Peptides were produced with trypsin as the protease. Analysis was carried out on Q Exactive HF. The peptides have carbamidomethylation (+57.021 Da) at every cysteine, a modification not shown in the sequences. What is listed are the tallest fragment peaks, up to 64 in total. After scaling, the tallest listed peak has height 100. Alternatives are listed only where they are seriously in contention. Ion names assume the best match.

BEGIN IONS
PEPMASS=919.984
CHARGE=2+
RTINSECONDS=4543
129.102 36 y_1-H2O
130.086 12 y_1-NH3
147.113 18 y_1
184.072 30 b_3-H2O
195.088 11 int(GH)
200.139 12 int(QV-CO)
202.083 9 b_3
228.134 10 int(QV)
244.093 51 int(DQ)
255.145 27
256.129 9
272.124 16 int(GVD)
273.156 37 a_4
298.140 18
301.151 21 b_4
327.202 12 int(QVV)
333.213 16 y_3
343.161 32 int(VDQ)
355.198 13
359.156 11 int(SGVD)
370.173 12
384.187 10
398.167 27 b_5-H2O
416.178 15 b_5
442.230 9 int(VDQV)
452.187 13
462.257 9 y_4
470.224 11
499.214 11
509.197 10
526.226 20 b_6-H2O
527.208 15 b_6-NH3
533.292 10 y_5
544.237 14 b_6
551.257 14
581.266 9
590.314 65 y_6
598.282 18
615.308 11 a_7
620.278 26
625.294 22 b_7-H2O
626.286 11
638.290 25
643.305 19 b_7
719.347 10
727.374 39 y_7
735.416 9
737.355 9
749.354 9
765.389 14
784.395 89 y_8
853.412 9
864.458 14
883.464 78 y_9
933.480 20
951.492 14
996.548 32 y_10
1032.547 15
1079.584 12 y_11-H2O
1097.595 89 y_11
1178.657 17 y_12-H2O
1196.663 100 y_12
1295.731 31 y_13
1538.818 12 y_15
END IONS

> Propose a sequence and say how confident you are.
GSGVDQVVTIVGHGAESVK (99%)

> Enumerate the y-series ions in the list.
y1, y3, y4, y5, y6, y7, y8, y9, y10, y11, y12, y13 and y15.